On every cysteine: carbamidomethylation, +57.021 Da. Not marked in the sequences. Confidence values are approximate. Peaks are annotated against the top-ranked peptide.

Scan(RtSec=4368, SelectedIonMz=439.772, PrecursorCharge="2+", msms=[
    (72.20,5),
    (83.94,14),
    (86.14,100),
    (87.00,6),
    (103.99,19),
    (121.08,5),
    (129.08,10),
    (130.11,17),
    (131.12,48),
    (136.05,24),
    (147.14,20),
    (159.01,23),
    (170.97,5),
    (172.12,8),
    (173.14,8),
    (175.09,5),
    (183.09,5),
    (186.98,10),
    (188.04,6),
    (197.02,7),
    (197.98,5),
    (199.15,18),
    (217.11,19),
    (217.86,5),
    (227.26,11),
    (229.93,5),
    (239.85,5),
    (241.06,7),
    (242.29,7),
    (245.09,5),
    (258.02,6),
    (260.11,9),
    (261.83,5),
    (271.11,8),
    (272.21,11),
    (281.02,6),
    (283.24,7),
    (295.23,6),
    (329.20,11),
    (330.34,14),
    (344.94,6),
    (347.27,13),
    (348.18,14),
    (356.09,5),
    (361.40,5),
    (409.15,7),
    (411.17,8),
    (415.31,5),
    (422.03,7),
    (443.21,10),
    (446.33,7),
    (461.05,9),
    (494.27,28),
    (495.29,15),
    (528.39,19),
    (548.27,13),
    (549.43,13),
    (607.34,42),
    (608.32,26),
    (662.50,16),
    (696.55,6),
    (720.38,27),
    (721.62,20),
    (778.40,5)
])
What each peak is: Imm-L/I = 86.14, y1-18 = 129.08, y1-17 = 130.11, a2 = 131.12, y1 = 147.14, b2 = 159.01, y2 = 260.11, b3 = 272.21, y3-18 = 329.20, y3 = 347.27, y4 = 494.27, y5 = 607.34, y6 = 720.38
Peptide candidates:
1. SAIIFSIK | probable, 85%
2. ASLIFSLK | unlikely, 5%
More than one peptide fits the precursor and some of the fragments.
Molecular formula: C42H71N9O11
Theoretical neutral mass: 877.5273 Da
Matched intensity: 43%
Cleavages seen: 6 of 7

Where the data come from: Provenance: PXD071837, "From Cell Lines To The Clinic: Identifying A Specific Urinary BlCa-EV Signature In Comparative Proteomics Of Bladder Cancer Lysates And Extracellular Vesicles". Sample organism: Homo sapiens. The protease here was trypsin. Spectra were recorded on Orbitrap Eclipse using HCD fragmentation. Fragment tolerance: 0.5 m/z.